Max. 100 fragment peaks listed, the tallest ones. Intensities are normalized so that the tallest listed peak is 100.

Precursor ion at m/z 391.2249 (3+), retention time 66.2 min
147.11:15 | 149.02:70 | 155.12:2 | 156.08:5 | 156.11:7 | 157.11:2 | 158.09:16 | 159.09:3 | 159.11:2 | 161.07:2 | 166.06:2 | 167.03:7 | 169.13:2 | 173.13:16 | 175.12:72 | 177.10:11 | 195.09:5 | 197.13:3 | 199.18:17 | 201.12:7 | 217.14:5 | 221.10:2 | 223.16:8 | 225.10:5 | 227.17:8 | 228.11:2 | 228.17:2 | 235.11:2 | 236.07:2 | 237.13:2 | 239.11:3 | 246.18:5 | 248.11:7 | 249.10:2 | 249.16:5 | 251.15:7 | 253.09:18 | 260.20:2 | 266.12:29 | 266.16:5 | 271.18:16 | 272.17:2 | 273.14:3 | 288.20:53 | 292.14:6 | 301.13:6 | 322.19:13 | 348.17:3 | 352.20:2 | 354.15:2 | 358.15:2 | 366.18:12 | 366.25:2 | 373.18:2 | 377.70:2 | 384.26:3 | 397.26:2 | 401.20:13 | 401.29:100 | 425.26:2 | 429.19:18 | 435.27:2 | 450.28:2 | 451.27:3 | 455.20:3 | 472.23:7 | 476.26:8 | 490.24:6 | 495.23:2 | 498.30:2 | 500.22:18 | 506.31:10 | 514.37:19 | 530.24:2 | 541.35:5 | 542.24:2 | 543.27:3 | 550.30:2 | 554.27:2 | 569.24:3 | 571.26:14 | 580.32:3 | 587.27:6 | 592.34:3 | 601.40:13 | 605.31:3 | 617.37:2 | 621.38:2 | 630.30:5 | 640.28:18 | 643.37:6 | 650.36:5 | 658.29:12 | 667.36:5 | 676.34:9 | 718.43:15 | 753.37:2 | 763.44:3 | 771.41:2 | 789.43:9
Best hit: AGHYAASIIIR
Confidence: almost certain
Modifications: none
Mass error: +1.6 ppm
Share of listed intensity explained: 56%
Bonds covered: 8 of 10
Protein: Adenosine kinase (ADK, P55263)
Protein positions: 339-349
Taxon: Homo sapiens
Neutral mass: 1170.653 Da
Assignments:
m/z 401.29: y3
m/z 175.12: y1
m/z 288.20: y2
m/z 266.12: b3
m/z 514.37: y4
m/z 500.22: b5
m/z 429.19: b4
m/z 640.28: b7-18
m/z 199.18: int. II-28
m/z 173.13: int. SI-28
m/z 271.18: y2-17
m/z 158.09: y1-17
m/z 571.26: b6
m/z 601.40: y5
m/z 658.29: b7
m/z 227.17: int. II
m/z 472.23: a5
m/z 248.11: b3-18
m/z 201.12: int. SI
m/z 301.13: int. HY
m/z 195.09: int. GH
m/z 630.30: a7
m/z 273.14: int. HY-28
m/z 543.27: a6
m/z 384.26: y3-17
m/z 753.37: b8-18
m/z 358.15: int. GHY
m/z 157.11: y1-18
m/z 235.11: int. YA

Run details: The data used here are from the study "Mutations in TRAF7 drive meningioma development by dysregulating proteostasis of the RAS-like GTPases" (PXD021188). The sample material stems from Homo sapiens. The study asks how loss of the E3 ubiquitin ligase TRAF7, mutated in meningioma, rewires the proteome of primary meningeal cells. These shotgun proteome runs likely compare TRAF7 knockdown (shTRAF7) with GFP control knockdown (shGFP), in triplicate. Tryptic digests of meningeal cells; about 3 µg peptides on an Ultimate 3000 RSLCnano with in-house C18 column and 140 min gradient, coupled to a Q Exactive HF; data-dependent top-16 acquisition, positive mode, HCD. Sample conditions: material: primary meningeal cells; extract: tryptic digest, total proteome. The peptides result from digestion with trypsin. Source instrument: Q Exactive HF.